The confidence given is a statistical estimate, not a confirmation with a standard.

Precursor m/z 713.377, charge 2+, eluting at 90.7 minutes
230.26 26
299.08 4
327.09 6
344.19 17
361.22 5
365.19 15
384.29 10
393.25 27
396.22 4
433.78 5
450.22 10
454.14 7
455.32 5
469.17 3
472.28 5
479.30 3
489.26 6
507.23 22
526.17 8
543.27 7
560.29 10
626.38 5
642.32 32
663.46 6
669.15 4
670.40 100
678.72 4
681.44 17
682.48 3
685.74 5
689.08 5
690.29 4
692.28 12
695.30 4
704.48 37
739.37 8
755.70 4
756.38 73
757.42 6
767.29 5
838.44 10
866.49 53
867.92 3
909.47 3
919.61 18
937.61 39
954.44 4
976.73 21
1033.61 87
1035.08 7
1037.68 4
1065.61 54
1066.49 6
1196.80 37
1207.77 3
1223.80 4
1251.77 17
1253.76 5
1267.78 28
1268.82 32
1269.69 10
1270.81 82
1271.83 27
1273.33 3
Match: [+229.1629]-YGGYPVAQWR
Probability correct: 99%
Modifications: a TMT 6/10/11-plex tag on the N-terminus | Formula: C65[13C]4H97N16[15N]O16 | Share of listed intensity explained: 63% | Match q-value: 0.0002 | Protein's organism: Paratrimastix pyriformis | Neutral mass: 1424.739 Da | Order not shown by the fragments: none
Assigned peaks: b4 670.40, y9 1033.61, y6 756.38, b8 1065.61, b6 866.49, b7 937.61, prec-H2O++ 704.48, a4 or y5-NH3 642.32, b1 393.25, b3 507.23, y8 976.73, y7 919.61, b9 1251.77, y2-NH3 344.19, a1 365.19, y4 560.29, b2 450.22, a6 838.44, y4-NH3 543.27, b8 13C 1066.49, y6 13C 757.42, y2 361.22, b5 767.29, y3-NH3 472.28, a8 1037.68, a3 479.30, a7 909.47

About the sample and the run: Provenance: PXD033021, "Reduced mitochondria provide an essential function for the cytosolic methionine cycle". The sample material stems from Paratrimastix pyriformis. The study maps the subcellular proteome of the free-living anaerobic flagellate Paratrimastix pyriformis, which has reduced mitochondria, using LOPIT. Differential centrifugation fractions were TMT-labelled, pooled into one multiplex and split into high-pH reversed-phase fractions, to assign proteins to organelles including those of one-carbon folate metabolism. Differential centrifugation fractions (9 pellets plus cytosol); SP3 trypsin digestion; TMT10plex labelling; pooled and high-pH reversed-phase fractionated into 8 fractions; nanoLC on 50 cm EASY-Spray column, Orbitrap Fusion SPS-MS3. Conditions of this sample: material: cells; tmt channels: differential centrifugation subcellular fractions (LOPIT). Digestion was done with trypsin. Fragmentation was carried out by CID, with Orbitrap Fusion as the instrument. Fragment tolerance: 0.5 m/z.